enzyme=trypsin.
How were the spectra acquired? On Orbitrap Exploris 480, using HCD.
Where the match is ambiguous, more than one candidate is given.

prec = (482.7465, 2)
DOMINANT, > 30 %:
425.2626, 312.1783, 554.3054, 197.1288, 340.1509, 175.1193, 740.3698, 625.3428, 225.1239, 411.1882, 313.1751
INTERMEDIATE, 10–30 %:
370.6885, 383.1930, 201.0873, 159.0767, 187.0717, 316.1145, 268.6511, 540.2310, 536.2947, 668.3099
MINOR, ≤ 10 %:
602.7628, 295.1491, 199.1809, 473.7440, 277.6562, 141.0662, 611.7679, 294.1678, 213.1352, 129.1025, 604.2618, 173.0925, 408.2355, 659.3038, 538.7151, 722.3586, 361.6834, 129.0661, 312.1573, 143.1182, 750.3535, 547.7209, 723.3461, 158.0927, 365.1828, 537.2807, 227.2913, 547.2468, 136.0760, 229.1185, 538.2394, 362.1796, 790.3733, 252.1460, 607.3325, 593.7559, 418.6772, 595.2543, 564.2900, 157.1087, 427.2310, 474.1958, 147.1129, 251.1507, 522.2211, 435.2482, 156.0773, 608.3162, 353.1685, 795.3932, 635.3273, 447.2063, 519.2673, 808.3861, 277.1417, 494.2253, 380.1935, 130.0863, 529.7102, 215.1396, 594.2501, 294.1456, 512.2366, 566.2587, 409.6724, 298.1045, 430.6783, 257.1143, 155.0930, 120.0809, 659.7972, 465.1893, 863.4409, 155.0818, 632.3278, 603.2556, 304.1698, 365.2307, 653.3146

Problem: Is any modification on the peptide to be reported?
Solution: Yes, modified as follows: cyclisation to pyroglutamate on the N-terminus.

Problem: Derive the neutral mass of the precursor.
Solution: It comes to 963.478 Da, via (m/z − 1.00728) × 2.

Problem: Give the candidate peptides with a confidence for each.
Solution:
* (-17.03)-QLDAEIHR: near certain, 99%

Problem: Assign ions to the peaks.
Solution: y3 at 425.2626, y2 at 312.1783, y4 at 554.3054, a2 at 197.1288, b3 at 340.1509, y1 at 175.1193, y6 at 740.3698, y5 at 625.3428, b2 at 225.1239, b4 at 411.1882, y5 2+ at 313.1751, y6 2+ at 370.6885, a4 at 383.1930, internal-AE at 201.0873, internal-DA-CO at 159.0767, internal-DA at 187.0717, internal-DAE at 316.1145, y4-H2O 2+ at 268.6511, b5 at 540.2310, y4-H2O at 536.2947, y2-NH3 at 295.1491, prec-H2O 2+ at 473.7440, y4 2+ at 277.6562, y2-H2O at 294.1678, internal-AE-CO at 173.0925, y3-NH3 at 408.2355, y6-H2O at 722.3586, y6-H2O 2+ at 361.6834, a3 at 312.1573, y6-NH3 at 723.3461, y1-NH3 at 158.0927, y4-NH3 at 537.2807, internal-LD at 229.1185, y6-NH3 2+ at 362.1796, b7 at 790.3733, y5-H2O at 607.3325, y1-H2O at 157.1087, y7 2+ at 427.2310, internal-IH at 251.1507, b5-H2O at 522.2211, y5-NH3 at 608.3162, internal-EIH at 380.1935, a5 at 512.2366, internal-DAE-H2O at 298.1045, y5-H2O 2+ at 304.1698, b6 at 653.3146

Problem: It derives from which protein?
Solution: Large ribosomal subunit protein uL18z (RPL5A, Q8LBI1), residues 188 to 195; it is shared, with other genes numbering 4.

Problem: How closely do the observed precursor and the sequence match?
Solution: The expected m/z is 482.7460, making the error +1.1 ppm.